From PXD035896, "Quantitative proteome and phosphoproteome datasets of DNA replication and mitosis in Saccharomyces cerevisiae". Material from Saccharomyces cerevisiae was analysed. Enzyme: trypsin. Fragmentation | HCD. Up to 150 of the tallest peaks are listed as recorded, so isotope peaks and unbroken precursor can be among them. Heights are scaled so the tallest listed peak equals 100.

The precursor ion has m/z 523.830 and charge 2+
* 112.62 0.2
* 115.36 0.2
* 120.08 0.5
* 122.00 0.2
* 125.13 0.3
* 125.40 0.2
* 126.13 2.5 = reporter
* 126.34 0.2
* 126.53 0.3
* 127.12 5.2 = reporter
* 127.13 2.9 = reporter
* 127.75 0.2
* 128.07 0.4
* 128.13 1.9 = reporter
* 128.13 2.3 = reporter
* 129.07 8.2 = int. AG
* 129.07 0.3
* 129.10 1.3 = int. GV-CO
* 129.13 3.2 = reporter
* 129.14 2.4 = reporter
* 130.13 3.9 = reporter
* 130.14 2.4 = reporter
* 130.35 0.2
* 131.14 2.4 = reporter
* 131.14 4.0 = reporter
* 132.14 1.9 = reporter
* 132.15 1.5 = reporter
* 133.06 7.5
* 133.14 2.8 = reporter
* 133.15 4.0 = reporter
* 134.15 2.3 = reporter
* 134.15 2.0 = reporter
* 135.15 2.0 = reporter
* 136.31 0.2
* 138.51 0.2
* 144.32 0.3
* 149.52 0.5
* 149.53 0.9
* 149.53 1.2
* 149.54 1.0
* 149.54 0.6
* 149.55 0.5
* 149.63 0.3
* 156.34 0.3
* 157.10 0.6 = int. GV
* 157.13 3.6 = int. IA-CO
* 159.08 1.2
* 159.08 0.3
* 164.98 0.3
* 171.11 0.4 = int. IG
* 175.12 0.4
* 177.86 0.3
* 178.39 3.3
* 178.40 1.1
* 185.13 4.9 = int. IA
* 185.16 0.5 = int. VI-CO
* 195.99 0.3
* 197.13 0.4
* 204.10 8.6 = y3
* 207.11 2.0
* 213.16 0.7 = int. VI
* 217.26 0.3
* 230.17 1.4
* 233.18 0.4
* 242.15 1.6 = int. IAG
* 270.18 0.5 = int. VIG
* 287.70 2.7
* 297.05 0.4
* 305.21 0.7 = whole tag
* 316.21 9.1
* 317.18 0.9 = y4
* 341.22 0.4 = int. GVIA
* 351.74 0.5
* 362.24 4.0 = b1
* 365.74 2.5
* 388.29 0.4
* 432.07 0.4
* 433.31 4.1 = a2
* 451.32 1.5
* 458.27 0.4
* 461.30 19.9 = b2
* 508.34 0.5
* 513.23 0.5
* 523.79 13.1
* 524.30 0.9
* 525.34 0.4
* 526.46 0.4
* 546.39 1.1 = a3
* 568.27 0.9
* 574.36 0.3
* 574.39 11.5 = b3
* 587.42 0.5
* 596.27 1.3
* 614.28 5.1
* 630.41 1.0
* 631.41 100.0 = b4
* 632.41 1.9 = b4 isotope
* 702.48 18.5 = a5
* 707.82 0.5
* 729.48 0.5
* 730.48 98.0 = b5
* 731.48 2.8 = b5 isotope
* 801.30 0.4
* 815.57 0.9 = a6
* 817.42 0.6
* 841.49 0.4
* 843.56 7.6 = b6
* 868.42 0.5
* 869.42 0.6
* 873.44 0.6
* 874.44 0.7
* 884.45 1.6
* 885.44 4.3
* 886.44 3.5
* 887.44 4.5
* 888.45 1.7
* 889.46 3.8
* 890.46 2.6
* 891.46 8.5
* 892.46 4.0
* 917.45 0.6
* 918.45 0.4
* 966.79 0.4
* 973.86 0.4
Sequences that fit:
#1 (+304.21)-GVIGVIAGG | 99%
Calculated mass: 1045.6456 Da
Explained intensity: 76%
Backbone bonds with an ion: 6 of 8
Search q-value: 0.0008
Taxon: Saccharomyces cerevisiae
Observed mass: 1045.645 Da
Order not shown by the fragments: A7-G9